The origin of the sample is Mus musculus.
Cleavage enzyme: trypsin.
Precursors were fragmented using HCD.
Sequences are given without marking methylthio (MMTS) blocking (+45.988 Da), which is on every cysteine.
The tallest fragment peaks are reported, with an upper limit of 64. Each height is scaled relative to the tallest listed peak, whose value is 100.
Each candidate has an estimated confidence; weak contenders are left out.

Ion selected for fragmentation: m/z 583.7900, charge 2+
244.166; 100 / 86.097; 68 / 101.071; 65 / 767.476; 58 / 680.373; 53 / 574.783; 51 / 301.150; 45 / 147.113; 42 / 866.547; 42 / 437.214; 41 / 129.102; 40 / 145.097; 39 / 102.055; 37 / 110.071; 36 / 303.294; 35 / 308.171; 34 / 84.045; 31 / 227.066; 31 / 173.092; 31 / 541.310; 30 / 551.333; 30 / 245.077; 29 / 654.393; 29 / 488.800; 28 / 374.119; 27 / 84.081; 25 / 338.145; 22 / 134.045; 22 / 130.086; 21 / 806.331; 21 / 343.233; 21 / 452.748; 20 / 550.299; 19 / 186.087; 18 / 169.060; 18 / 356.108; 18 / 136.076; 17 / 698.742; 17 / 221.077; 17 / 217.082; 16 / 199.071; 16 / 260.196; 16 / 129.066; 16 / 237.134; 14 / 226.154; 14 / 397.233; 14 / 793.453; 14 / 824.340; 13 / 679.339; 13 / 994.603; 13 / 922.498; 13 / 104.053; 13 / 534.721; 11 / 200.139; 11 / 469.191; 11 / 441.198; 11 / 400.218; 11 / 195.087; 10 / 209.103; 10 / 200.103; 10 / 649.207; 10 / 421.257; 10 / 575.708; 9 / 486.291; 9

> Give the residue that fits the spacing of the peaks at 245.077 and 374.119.
The gap amounts to 129.042; the matching residue is glutamate (E) at residue mass 129.043.

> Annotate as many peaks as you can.
147.11,y1+
244.17,y2+
343.23,y3+
551.33,y5+
680.37,y6+
793.45,y7+
397.23,y7++
922.50,y8+
245.08,b2+
374.12,b3+
824.34,b7+
129.10,y1-H2O+
130.09,y1-NH3+
226.15,y2-H2O+
452.75,y8-H2O++
227.07,b2-H2O+
356.11,b3-H2O+
469.19,b4-H2O+
806.33,b7-H2O+
102.06,a1+
217.08,a2+
574.78,p-H2O++
209.10,internal AH
237.13,internal HV
308.17,internal AHV
338.15,internal EAH
437.21,internal EAHV
84.05,imm E-H2O
84.08,imm K-NH3
86.10,imm L/I
110.07,imm H

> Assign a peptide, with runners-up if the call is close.
EDEIEAHVPK, 0.99